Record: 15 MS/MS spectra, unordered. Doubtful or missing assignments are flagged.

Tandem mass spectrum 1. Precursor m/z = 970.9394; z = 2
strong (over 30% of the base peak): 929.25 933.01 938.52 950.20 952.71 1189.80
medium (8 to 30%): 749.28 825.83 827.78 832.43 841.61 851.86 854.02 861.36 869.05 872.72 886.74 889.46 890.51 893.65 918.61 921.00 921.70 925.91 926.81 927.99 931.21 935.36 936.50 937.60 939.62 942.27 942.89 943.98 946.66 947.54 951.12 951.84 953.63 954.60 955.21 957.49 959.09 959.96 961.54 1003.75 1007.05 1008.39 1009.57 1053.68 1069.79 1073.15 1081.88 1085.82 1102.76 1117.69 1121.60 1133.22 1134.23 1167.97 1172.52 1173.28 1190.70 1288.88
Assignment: VPGPWDVSSSSSSSSGSSSR isolated at M+1 (prob. 60%)
Fragment annotation:
* 1189.80 = y13
* 1288.88 = y14
* 841.61 = y9
* 1190.70 = y13 iso1
* 1102.76 = y12

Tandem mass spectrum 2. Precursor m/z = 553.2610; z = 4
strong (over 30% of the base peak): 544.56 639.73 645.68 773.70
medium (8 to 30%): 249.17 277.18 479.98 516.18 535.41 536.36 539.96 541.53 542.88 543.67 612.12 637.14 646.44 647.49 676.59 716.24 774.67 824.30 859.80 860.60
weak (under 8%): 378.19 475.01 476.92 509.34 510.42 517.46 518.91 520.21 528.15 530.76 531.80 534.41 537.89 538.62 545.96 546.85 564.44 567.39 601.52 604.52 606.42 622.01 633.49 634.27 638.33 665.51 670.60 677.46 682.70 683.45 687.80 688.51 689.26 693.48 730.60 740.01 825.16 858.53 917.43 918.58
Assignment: FETDATN[Deamidated]GTAHFLEHMIFK (prob. 35%)
Fragment annotation:
* 645.68 = y17^3+
* 639.73 = b17^3+
* 773.70 = y13^2+
* 859.80 = y15^2+
* 516.18 = y13^3+
* 824.30 = y14^2+
* 277.18 = b2 or y2-NH3
* 716.24 = y12^2+
* 647.49 = b12^2+
* 249.17 = a2
* 637.14 = y10^2+
* 601.52 = y9^2+
* 378.19 = b3

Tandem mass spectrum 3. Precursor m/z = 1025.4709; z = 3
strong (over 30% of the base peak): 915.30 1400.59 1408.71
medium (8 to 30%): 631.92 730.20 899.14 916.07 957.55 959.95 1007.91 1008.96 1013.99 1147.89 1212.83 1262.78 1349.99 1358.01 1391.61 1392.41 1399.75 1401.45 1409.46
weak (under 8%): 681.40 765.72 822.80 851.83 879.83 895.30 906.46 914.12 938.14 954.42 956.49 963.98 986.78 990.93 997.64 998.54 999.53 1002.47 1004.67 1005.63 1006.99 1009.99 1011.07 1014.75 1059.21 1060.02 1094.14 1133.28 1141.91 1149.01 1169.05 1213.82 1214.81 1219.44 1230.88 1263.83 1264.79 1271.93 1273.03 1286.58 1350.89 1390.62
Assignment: unknown

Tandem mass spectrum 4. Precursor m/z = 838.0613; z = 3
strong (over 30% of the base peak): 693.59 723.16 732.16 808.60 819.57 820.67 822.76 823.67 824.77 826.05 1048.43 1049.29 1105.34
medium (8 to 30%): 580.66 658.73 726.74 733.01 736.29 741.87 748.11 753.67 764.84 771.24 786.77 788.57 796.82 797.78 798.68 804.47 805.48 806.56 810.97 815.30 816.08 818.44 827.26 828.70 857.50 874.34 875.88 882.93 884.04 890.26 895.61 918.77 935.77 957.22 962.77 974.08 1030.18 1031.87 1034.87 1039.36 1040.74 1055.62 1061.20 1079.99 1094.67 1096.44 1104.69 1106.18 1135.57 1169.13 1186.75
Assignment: QIAEDEEEEIEM[Oxidation]LIENYLQR isolated at M+2 (prob. 85%)
Chemical formula: C106H168N26O42S
Cleavages seen: 6 of 19
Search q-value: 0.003
Fragment annotation:
* 1048.43 = y8 or b17^2+
* 732.16 = b12^2+
* 822.76 = y6
* 723.16 = b12-H2O^2+
* 693.59 = y5
* 815.30 = b7
* 788.57 = b13^2+
* 804.47 = y6-H2O
* 1104.69 = b18^2+

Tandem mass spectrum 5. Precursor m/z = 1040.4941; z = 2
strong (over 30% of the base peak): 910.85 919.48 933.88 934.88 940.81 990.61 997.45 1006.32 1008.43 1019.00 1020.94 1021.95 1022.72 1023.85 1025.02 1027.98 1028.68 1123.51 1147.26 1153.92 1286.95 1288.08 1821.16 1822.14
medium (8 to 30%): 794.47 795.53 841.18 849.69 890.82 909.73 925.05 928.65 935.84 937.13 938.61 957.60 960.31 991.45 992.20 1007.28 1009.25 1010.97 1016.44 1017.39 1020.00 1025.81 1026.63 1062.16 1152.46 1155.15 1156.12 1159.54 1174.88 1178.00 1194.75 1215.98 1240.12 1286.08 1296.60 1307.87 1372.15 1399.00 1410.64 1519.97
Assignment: LADPVANNAWAYATNFTPGS (prob. 50%)
Fragment annotation:
* 1821.16 = b17
* 1286.95 = b12
* 1028.68 = y10
* 1822.14 = b17 iso1
* 795.53 = b8
* 957.60 = y9
* 794.47 = y8
* 849.69 = b9-NH3

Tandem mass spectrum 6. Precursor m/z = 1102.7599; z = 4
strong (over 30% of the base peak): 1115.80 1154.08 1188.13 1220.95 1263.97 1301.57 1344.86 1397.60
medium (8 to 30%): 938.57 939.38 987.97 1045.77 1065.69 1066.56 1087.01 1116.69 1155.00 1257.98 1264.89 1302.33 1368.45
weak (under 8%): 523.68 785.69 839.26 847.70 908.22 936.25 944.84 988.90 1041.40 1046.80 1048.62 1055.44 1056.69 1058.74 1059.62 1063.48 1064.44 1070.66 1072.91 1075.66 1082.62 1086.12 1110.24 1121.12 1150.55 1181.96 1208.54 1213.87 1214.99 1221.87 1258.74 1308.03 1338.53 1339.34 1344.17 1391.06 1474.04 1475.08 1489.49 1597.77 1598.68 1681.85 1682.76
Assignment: AM[Oxidation]SAEIEVTDGPNDEGEMFTRPGRPNDFLPAPYPNEQAAR isolated at M+2 (prob. 35%); or AMSAEIEVTDGPNDEGEM[Oxidation]FTRPGRPNDFLPAPYPNEQAAR isolated at M+2 (prob. 10%); or AM[Oxidation]SAEIEVTDGPN[Deamidated]DEGEMFTRPGRPNDFLPAPYPNEQAAR isolated at M+1 (prob. 5%)
Fragment annotation under the best match:
* 987.97 = y26^3+
* 1257.98 = y22^2+
* 1045.77 = y9
* 1063.48 = b10
* 1046.80 = y9 iso1
* 1474.04 = y13
* 1213.87 = y11
* 785.69 = y7
* 1475.08 = y13 iso1

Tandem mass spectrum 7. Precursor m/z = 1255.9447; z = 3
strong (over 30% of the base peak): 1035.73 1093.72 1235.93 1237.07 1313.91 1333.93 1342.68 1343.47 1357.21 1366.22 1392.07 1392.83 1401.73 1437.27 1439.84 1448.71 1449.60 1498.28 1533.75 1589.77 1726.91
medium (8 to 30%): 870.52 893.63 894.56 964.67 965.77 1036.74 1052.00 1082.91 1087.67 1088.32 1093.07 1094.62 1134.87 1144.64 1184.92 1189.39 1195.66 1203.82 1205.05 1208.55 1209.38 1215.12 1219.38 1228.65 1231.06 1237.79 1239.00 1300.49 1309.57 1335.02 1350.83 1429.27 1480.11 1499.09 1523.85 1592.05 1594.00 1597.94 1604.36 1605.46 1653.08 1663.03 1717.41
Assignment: SLLEEQAVIVGGSNHSHATQ[Deamidated]DLQDSIAAGNYPEWK (prob. 35%); or SLLEEQAVIVGGSN[Deamidated]HSHATQDLQDSIAAGNYPEWK (prob. 35%); or SLLEEQAVIVGGSNHSHATQDLQ[Deamidated]DSIAAGNYPEWK (prob. 25%)
Same sequence; the site is what is uncertain.
Fragment annotation under the best match:
* 1342.68 = y25^2+
* 1448.71 = y27^2+
* 1035.73 = y9
* 1533.75 = y29^2+
* 1401.73 = b27^2+
* 1235.93 = y11
* 1437.27 = b28^2+
* 1366.22 = b26^2+
* 1498.28 = y28^2+
* 1237.07 = y11 iso1
* 1726.91 = y32^2+
* 1592.05 = y14
* 1604.36 = b31^2+
* 965.77 = b9-H2O
* 964.67 = y8
* 1144.64 = b22^2+
* 870.52 = b8
* 1350.83 = y12
* 1597.94 = y30^2+
* 1717.41 = b33^2+
* 893.63 = y7
* 1088.32 = b21^2+
* 1653.08 = b32^2+
* 1036.74 = y9 iso1
* 1082.91 = b10

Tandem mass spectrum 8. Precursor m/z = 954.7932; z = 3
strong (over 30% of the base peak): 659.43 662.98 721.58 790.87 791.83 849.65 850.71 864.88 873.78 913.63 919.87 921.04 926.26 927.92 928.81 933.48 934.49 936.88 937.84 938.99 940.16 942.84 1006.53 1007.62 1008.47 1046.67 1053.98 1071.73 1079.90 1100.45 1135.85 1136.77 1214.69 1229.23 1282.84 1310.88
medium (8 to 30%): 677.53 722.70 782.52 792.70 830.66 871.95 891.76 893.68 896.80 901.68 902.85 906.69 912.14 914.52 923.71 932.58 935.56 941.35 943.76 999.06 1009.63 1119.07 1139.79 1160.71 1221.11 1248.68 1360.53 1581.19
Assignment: SGVYGQIFRPDNFVFGQTGAGNNW[Dioxidation]AK (prob. 35%)
Fragment annotation:
* 1071.73 = b20^2+
* 849.65 = y8
* 1079.90 = y19^2+
* 1135.85 = y11
* 1007.62 = b18^2+
* 864.88 = b15^2+
* 926.26 = y25^3+
* 1282.84 = y12
* 850.71 = y8 iso1
* 721.58 = y6
* 1100.45 = b21^2+
* 677.53 = a7
* 932.58 = y9-H2O
* 1581.19 = b14

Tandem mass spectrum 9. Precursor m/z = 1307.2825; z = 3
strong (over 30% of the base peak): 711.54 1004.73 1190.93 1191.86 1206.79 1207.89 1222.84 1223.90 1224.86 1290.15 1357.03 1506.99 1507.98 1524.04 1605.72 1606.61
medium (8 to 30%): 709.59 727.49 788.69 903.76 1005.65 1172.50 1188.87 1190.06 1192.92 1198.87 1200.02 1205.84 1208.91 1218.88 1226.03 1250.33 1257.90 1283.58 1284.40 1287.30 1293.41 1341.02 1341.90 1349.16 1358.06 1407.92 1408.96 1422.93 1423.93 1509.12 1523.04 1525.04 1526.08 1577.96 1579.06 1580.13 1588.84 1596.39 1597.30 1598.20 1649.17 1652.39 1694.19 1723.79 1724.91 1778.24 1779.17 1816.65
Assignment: MTPQPGVPAEEAGAAVAAESSTGTWTTVW[Dioxidation]TDGLTNLDR (prob. 40%)
Fragment annotation:
* 1222.84 = y10
* 1004.73 = y9
* 1524.04 = y13
* 711.54 = b7
* 1605.72 = y31^2+
* 1506.99 = b16
* 1357.03 = y26^2+
* 1407.92 = b15
* 1525.04 = y13 iso1
* 903.76 = y8
* 788.69 = y7
* 1422.93 = y12
* 1649.17 = b18
* 1408.96 = b15 iso1
* 1005.65 = y9 iso1
* 1341.02 = b28-H2O^2+
* 1577.96 = b17
* 1423.93 = y12 iso1
* 1172.50 = y21^2+
* 1579.06 = b17 iso1

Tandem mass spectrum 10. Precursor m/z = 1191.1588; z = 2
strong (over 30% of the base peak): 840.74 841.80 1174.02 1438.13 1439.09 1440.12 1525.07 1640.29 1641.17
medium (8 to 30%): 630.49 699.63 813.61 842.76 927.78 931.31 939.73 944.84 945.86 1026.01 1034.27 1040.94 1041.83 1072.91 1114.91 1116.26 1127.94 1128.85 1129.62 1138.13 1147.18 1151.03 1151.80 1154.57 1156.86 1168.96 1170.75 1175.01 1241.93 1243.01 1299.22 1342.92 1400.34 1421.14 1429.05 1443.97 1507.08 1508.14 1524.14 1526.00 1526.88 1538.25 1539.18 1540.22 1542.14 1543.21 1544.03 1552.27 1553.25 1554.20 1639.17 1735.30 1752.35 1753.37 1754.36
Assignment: AW[Dioxidation]INIISNPVNSTVPIAAEVLK (prob. 80%)
Fragment annotation:
* 1439.09 = y14 iso1
* 840.74 = y8
* 1438.13 = y14
* 1525.07 = b14-NH3
* 1639.17 = y16 or b15
* 1524.14 = b14-H2O
* 1542.14 = b14
* 1241.93 = y12
* 1553.25 = y15 iso1
* 630.49 = b5 or y6
* 1543.21 = b14 iso1
* 1752.35 = y17
* 1243.01 = y12 iso1
* 1552.27 = y15
* 813.61 = b7-NH3
* 1040.94 = y10
* 1526.00 = b14-NH3 iso1
* 1127.94 = y11
* 944.84 = b8
* 939.73 = y9
* 927.78 = b8-NH3
* 1735.30 = y17-NH3 or b16-NH3
* 1753.37 = y17 iso1
* 1421.14 = y14-NH3

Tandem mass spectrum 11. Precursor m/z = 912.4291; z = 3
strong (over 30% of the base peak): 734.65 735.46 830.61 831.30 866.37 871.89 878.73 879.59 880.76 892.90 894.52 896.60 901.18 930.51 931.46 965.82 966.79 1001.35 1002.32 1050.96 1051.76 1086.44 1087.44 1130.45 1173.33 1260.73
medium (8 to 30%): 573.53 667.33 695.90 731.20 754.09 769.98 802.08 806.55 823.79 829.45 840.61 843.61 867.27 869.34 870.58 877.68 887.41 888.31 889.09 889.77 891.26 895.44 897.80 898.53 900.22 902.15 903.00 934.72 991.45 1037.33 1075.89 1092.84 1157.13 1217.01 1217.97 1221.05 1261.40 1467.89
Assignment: DTSSSSAVAAGAAGAAAGSN[Deamidated]GPSTSKPAETR (prob. 85%)
Chemical formula: C108H179N35O48
Cleavages seen: 12 of 30
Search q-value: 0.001
Fragment annotation:
* 1001.35 = y23^2+
* 1050.96 = y24^2+
* 1130.45 = y11 or b27^2+
* 880.76 = b22^2+
* 830.61 = y18^2+
* 1173.33 = y27^2+
* 1086.44 = y25^2+
* 866.37 = y19^2+
* 731.20 = y15^2+
* 840.61 = y29^3+
* 802.08 = y17^2+
* 1157.13 = b28-H2O^2+
* 1217.01 = y28^2+
* 573.53 = y5

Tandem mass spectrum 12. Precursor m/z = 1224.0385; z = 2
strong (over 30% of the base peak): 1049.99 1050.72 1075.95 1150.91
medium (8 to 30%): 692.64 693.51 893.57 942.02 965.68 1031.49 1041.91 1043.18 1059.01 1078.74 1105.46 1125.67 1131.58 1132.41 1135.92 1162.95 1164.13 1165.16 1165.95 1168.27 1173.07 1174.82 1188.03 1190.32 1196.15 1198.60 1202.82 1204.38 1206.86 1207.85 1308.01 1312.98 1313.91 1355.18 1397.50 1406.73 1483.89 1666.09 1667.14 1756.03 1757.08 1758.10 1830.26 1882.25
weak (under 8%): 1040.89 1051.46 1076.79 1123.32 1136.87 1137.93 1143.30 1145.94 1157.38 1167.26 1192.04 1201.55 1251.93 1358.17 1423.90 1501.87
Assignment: GEYPGDYGWDTAGLSADPETFAK (prob. 70%)
Fragment annotation:
* 1206.86 = y12
* 692.64 = y6
* 1135.92 = y11
* 1207.85 = y12 iso1
* 1308.01 = y13
* 1757.08 = b17 iso1
* 965.68 = y9
* 1756.03 = b17
* 1078.74 = y10
* 1666.09 = y16
* 1136.87 = y11 iso1
* 1040.89 = y20-H2O^2+

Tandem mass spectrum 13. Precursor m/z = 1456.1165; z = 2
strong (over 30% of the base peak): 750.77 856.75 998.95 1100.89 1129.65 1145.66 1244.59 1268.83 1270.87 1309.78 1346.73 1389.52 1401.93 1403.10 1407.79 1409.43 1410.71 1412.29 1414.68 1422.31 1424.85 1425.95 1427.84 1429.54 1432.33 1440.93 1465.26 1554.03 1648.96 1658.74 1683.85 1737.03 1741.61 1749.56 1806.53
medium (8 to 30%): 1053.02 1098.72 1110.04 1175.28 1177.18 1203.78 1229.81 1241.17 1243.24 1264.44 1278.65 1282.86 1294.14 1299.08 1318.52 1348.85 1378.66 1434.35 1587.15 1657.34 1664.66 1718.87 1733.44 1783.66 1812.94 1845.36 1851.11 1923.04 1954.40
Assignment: VIIQEEEEEEEEDGDEEESLIDM[Oxidation]R isolated at M+1 (prob. 60%)
Fragment annotation:
* 1424.85 = y12
* 1554.03 = y13
* 1425.95 = y12 iso1
* 750.77 = y6
* 1309.78 = y11
* 1658.74 = b14
* 1923.04 = y16-H2O

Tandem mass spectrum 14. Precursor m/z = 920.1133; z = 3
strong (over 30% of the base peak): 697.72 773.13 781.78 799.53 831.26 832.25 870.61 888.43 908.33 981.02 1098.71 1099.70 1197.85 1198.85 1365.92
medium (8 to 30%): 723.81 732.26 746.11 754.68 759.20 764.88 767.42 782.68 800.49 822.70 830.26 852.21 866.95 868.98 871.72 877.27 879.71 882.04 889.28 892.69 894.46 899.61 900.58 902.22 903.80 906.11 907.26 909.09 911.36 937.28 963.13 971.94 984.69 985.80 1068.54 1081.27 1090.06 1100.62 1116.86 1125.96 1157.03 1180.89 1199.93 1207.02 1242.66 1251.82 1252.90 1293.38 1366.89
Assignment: GPLENLFDHLDNPVVNNAW[Dioxidation]AYATR (prob. 35%)
Fragment annotation:
* 1098.71 = y9
* 831.26 = b15^2+
* 781.78 = b14^2+
* 1197.85 = y10
* 697.72 = y12^2+
* 1099.70 = y9 iso1
* 888.43 = b16^2+
* 1365.92 = b12
* 1198.85 = y10 iso1
* 870.61 = y7
* 799.53 = y6
* 984.69 = y8
* 1207.02 = b21^2+
* 732.26 = b13^2+
* 871.72 = y7 iso1
* 800.49 = y6 iso1
* 1366.89 = b12 iso1
* 754.68 = y13^2+
* 985.80 = y8 iso1
* 937.28 = y16^2+
* 1251.82 = b11
* 1252.90 = b11 iso1

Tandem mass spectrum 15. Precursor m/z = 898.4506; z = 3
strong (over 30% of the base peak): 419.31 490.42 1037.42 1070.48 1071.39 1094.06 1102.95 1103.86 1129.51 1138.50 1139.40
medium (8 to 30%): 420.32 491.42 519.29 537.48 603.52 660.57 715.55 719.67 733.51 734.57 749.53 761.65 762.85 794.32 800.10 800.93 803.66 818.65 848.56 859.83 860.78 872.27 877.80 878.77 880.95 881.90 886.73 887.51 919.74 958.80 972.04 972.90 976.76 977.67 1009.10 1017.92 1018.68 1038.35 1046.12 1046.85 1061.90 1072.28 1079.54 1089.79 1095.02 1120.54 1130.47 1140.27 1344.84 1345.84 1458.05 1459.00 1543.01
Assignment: EMLM[Dioxidation]PVDPNATIIM[Oxidation]LGTGTGIAPFR (prob. 50%); or EM[Dioxidation]LMPVDPNATIIM[Oxidation]LGTGTGIAPFR (prob. 35%)
Same sequence; the site is what is uncertain.
Fragment annotation under the best match:
* 1102.95 = b21^2+
* 1138.50 = b22^2+
* 490.42 = y4
* 1070.48 = y21-H2O^2+
* 1037.42 = b20-H2O^2+
* 419.31 = y3
* 1129.51 = b22-H2O^2+
* 660.57 = y6
* 519.29 = b4-H2O
* 733.51 = b6
* 491.42 = y4 iso1
* 818.65 = y8
* 1079.54 = y21^2+
* 976.76 = y10
* 1017.92 = b19^2+
* 1089.79 = y11
* 848.56 = b7
* 1344.84 = b12
* 420.32 = y3 iso1
* 761.65 = y7
* 715.55 = b6-H2O
* 537.48 = b4
* 859.83 = b15^2+
* 1345.84 = b12 iso1
* 919.74 = y9
* 734.57 = b6 iso1
* 1046.12 = b20^2+
* 977.67 = y10 iso1
* 603.52 = y5

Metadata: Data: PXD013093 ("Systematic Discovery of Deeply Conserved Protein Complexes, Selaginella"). This one is from Selaginella moellendorffii. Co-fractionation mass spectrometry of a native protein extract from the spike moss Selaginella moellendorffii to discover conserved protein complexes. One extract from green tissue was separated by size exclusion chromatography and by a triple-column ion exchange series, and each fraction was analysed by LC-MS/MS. Enzyme used for proteolysis: trypsin. These spectra were measured on Orbitrap Fusion Lumos. Fragment m/z values are accurate only to about 0.5.